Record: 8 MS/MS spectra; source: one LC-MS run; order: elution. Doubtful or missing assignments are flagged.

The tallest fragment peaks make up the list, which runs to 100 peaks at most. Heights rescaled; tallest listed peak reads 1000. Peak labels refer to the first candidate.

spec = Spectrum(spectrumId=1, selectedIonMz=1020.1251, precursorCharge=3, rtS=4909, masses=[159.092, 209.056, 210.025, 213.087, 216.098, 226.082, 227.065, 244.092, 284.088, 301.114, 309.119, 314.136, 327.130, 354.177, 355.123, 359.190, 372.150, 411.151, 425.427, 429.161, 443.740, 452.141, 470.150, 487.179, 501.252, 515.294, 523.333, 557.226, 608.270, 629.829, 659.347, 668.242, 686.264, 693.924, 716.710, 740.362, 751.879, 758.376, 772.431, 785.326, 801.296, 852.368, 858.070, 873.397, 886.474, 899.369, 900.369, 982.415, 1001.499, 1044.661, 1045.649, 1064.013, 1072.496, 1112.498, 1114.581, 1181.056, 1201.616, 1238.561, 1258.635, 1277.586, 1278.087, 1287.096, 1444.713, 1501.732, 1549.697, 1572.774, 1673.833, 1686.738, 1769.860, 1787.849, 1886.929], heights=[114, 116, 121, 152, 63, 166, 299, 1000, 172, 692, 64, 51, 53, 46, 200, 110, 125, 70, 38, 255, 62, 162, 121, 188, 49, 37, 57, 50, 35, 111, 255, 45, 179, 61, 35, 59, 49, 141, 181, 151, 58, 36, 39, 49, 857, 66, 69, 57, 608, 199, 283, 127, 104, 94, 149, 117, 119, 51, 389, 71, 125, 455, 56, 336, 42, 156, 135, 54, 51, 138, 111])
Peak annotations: y3 +PDK = 359.19, y4 +R = 515.29, y6 +GS = 659.35, y7 +L = 772.43, y8 +N = 886.47, y8++ = 443.74, y9 +N(deam) = 1001.50, y9++ = 501.25, y10 +L = 1114.58, y11 +S = 1201.62, y12 +G = 1258.64, y13 +W = 1444.71, y14 +G = 1501.73, y15 +A = 1572.77, y16 +T = 1673.83, y17 +N = 1787.85, y18 +V = 1886.93, b2 +DQ = 244.09, b3 +G = 301.11, b4 +A = 372.15, b5 +D = 487.18, y17-H2O = 1769.86, y20-NH3++ = 1064.01, y24-H2O++ = 1277.59, y24-NH3++ = 1278.09, b2-H2O = 226.08, b2-NH3 = 227.07, b3-NH3 = 284.09, b4-NH3 = 355.12, b5-NH3 = 470.15, a2 = 216.10, internal DP = 213.09, internal PDT = 314.14, internal DPDT = 429.16, internal PDTDQE = 686.26, imm W = 159.09
Sequences that fit:
1. DQGADPDTDQEVNTAGWGSLN(deam)NLGSRPDK (0.98)
Protein: trypsin (LOC101448046, M4V2E4)
Neutral mass: 3057.353 Da
Residues whose order the peaks leave open: D1-Q2, P6-E11, G24-S25, P27-K29

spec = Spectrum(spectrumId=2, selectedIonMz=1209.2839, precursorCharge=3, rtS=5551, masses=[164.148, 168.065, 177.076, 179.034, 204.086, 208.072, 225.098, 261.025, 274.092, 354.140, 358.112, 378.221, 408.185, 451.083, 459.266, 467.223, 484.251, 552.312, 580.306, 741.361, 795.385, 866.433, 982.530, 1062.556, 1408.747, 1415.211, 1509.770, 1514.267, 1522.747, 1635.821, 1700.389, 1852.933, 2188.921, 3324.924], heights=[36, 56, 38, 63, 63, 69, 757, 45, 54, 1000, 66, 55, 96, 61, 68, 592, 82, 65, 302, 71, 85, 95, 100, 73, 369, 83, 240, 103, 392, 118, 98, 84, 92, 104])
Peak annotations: y4 = 484.25, y6 +QE = 741.36, y8 +KI = 982.53, y12 = 1408.75, y13 +T = 1509.77, y16 +TEI = 1852.93, b2 +SH = 225.10, b3 +E = 354.14, b4 +L = 467.22, b5 +I = 580.31, b7 +SQ = 795.39, b8 +A = 866.43, a5 = 552.31
Sequences that fit:
1. SHELISQAQGYLEEGKTEITPLTDKIQEHAEK picked at isotope +3 (0.55)
2. SHELISQAQ(deam)GYLEEGKTEITPLTDKIQEHAEK picked at isotope +2 (0.35)
Protein: Type-4 ice-structuring protein LS-12 (AFP4, B9EPP5)
Neutral mass: 3624.830 Da (M+3 peak)

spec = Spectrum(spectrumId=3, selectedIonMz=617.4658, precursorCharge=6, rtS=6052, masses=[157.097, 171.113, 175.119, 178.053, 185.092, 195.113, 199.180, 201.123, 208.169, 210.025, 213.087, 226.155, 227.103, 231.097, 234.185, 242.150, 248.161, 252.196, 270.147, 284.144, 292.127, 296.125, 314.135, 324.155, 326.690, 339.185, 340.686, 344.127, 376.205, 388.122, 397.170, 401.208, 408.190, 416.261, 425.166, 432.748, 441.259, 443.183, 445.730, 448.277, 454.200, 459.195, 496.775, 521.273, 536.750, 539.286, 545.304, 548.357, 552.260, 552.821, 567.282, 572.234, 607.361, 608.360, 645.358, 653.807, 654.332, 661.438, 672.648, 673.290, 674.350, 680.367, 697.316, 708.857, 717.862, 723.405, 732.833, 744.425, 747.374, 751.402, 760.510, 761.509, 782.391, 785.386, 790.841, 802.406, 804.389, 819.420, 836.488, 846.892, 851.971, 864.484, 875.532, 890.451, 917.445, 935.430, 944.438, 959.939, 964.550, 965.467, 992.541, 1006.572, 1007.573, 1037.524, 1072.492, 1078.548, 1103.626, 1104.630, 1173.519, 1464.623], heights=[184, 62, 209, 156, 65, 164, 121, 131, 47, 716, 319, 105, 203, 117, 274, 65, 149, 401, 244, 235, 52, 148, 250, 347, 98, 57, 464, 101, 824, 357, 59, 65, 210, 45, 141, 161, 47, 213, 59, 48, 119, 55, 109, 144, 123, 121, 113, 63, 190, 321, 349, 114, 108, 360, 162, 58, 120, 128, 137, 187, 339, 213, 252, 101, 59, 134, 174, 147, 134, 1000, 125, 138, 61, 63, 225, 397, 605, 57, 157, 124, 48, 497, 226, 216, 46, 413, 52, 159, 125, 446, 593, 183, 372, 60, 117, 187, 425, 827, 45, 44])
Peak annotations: y2 +TK = 248.16, y3 +C(cam) = 408.19, y4 +L = 521.27, y6 +PE = 747.37, y7 +G = 804.39, y8 +M = 935.43, y9 +H = 1072.49, y9++ = 536.75, y11++ +SF = 653.81, y12++ +S = 697.32, y13++ +A = 732.83, y15++ +LD = 846.89, y17++ +PE = 959.94, y18+++ +P = 672.65, b3 +RHC(cam) = 454.20, b4 +I = 567.28, b4++ = 284.14, b5 +L = 680.37, b5++ = 340.69, b6 +A = 751.40, b6++ = 376.21, b7 +I = 864.48, b7++ = 432.75, b8 +Q = 992.54, b8++ = 496.78, b9++ +P = 545.30, b12++ +DTE = 717.86, b15++ +FTP = 890.45, b25+++ = 965.47, b12-H2O++ = 708.86, b13-H2O++ = 782.39, a4 = 539.29, a6 = 723.41, a7 = 836.49, a8 = 964.55, internal PD-CO = 185.09, internal PP = 195.11, internal PD = 213.09, internal PE = 227.10, internal TE = 231.10, internal IQ = 242.15, internal PDT-H2O = 296.13, internal PDT = 314.14, internal PPE = 324.16
Sequences that fit:
1. RHC(cam)ILAIQPDTEFTPPELDASSFHMGPELC(cam)TK picked at isotope +2 (0.99)
Neutral mass: 3698.751 Da (M+2 peak)
Residues whose order the peaks leave open: R1-C3, D10-E12, F13-T14, P16-E17, L18-D19, S22-F23, P27-E28, T31-K32

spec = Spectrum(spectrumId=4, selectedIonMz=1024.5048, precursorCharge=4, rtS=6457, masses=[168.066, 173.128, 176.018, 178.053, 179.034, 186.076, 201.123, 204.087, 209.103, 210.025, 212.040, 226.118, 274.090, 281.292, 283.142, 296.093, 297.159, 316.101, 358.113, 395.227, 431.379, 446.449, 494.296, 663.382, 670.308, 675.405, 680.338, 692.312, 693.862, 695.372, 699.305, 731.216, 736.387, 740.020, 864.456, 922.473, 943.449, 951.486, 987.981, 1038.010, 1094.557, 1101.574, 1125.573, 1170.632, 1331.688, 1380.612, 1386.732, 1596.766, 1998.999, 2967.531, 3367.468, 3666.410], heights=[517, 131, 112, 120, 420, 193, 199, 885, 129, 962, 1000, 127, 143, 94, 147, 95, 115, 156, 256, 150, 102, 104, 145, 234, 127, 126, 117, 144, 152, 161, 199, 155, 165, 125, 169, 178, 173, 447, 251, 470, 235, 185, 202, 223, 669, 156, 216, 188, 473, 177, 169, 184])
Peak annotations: y6 = 675.41, y10 = 1170.63, y12 +TD = 1386.73, y12++ = 693.86, y15++ +VLE = 864.46, y18++ +TMD = 1038.01, y19++ +L = 1094.56, b2 +LS = 201.12, b13++ = 699.31, b3-H2O = 297.16, a2 = 173.13
Sequences that fit:
1. LSNVNQMEHGETGVVFYLTMDVLETDC(cam)HVVSKKNAK picked at isotope +2 (0.60)
Neutral mass: 4093.990 Da (M+2 peak)

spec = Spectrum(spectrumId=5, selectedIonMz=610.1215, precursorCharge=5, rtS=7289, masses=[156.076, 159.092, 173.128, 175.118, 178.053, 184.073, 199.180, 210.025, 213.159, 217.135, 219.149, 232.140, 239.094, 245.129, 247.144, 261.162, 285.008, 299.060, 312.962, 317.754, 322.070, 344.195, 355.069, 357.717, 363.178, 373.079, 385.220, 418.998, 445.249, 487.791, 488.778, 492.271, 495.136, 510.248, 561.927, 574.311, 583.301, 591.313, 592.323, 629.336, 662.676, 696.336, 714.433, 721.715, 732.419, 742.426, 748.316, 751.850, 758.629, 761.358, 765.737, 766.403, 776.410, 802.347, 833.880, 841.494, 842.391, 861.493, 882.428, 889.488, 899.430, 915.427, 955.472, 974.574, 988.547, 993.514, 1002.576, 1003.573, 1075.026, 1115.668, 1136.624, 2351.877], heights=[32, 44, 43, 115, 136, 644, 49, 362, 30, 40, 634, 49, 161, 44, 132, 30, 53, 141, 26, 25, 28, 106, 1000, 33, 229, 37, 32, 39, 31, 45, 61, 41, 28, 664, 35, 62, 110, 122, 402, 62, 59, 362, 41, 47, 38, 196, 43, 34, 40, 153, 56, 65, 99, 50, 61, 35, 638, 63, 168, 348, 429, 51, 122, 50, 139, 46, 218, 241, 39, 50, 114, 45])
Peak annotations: y1 +R = 175.12, y2 +G = 232.14, y3 +M = 363.18, y4 +F = 510.25, y7 +C(cam)LV = 882.43, y11++ = 696.34, y13++ +YE = 842.39, y13+++ = 561.93, y15++ +LI = 955.47, b2 +FV = 247.14, b17+++ = 721.72, y12-H2O++ = 751.85, y13-NH3++ = 833.88, a2 = 219.15, internal IDR = 385.22
Sequences that fit:
1. FVIDRPFLFLIYEHRTDC(cam)LVFMGR picked at isotope +2 (0.90)
Protein: Heparin cofactor 2 (LOC106603687, A0A1S3RLE8)
Neutral mass: 3045.571 Da (M+2 peak)
Residues whose order the peaks leave open: F1-V2, I3-F9, Y12-E13, H14-D17, C18-V20

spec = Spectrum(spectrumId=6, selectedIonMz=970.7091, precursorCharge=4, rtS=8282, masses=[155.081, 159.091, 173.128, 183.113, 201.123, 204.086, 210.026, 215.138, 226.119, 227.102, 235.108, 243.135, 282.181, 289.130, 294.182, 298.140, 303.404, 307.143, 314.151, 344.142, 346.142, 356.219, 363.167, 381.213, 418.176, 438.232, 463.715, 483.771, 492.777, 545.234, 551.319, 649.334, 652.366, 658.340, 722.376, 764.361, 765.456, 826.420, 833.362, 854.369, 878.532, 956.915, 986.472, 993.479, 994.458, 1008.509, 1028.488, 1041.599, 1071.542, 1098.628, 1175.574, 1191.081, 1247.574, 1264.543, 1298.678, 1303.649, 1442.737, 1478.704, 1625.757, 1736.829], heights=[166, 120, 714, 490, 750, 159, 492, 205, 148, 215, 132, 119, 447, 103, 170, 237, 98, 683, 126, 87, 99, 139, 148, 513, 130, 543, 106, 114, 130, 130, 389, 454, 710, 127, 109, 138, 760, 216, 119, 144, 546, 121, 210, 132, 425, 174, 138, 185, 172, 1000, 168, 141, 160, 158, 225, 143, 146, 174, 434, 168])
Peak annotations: y2 +FK = 294.18, y3 +S = 381.21, y4 +G = 438.23, y5 +L = 551.32, y6 +T = 652.37, y7 +L = 765.46, y8 +L = 878.53, y9 +Y = 1041.60, y10 +G = 1098.63, y12 +AE = 1298.68, b3 +VDM = 346.14, b11 = 1264.54, internal PEA = 298.14, internal YAQ = 363.17
Sequences that fit:
1. VDMEDFEGNKVYAQYSSFSVGPEAEGYLLTLGSFK picked at isotope +2 (0.75)
2. VDMEDFEGNKVYAQ(deam)YSSFSVGPEAEGYLLTLGSFK picked at isotope +1 (0.10)
Neutral mass: 3878.807 Da (M+2 peak)

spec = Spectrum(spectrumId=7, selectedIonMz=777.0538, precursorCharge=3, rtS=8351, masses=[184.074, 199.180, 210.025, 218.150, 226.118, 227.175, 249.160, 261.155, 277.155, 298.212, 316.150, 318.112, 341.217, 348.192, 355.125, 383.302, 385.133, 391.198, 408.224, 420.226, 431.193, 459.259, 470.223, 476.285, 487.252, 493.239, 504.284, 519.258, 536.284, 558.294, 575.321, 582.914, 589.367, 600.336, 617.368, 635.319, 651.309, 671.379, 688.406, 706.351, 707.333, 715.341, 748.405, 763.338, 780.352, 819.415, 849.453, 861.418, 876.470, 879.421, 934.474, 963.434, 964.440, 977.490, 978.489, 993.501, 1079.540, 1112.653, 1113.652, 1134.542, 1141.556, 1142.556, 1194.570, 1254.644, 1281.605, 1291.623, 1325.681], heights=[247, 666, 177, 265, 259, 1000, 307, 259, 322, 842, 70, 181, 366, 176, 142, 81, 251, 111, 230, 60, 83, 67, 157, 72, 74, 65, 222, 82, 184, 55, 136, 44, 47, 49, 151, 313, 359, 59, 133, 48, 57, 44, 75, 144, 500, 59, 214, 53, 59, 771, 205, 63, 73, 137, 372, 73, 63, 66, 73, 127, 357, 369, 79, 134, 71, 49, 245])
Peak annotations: y2 +NK = 261.16, y3 +F = 408.22, y4 +Q = 536.28, y5 +D = 651.31, y6 +E = 780.35, y7 +V = 879.42, y9 +SI = 1079.54, y10 +D = 1194.57, y11 +S = 1281.61, b3 +LNI = 341.22, b4 +Y = 504.28, b5 +I = 617.37, b6 +A = 688.41, b8 +MD = 934.47, y3-NH3 = 391.20, y4-NH3 = 519.26, y6-NH3 = 763.34, y7-H2O = 861.42, b4-NH3 = 487.25, b5-NH3 = 600.34, b6-NH3 = 671.38, a4 = 476.29, internal DIS = 316.15, internal AMD = 318.11, internal YIA = 348.19
Sequences that fit:
1. LNIYIAMDISDSIVEDQFNK picked at isotope +1 (0.95)
Protein: C3/C5 convertase (LOC106602980, A0A1S3RH23)
Neutral mass: 2328.140 Da (M+1 peak)
Residues whose order the peaks leave open: L1-I3, M7-D8, S12-I13, N19-K20

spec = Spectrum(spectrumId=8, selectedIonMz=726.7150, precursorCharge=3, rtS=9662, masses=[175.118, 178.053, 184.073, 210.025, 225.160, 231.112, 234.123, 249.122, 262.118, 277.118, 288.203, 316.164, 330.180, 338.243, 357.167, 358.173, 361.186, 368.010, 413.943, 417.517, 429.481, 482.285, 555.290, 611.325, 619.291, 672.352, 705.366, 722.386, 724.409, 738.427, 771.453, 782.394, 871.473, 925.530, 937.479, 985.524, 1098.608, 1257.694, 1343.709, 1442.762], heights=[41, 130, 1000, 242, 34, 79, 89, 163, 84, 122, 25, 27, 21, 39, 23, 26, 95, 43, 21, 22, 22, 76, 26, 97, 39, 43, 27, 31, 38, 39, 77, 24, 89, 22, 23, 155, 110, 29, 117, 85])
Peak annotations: y1 +R = 175.12, y2 +L = 288.20, y3 +H(cam) = 482.29, y4 +E = 611.33, y5 +I = 724.41, y6 +F = 871.47, y7 +N = 985.52, y8 +L = 1098.61, y11 +SSA = 1343.71, y11++ = 672.35, y12 +V = 1442.76, b2 +EF = 277.12, b3-H2O = 358.17, b5-H2O = 619.29, a2 = 249.12, internal FVN = 361.19
Sequences that fit:
1. EFVNFVVSSALNFIEH(cam)LR (0.75)
Neutral mass: 2177.123 Da

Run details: Sample species: Salmo salar. The peptides come from proteins digested with trypsin. Instrument used: Q Exactive.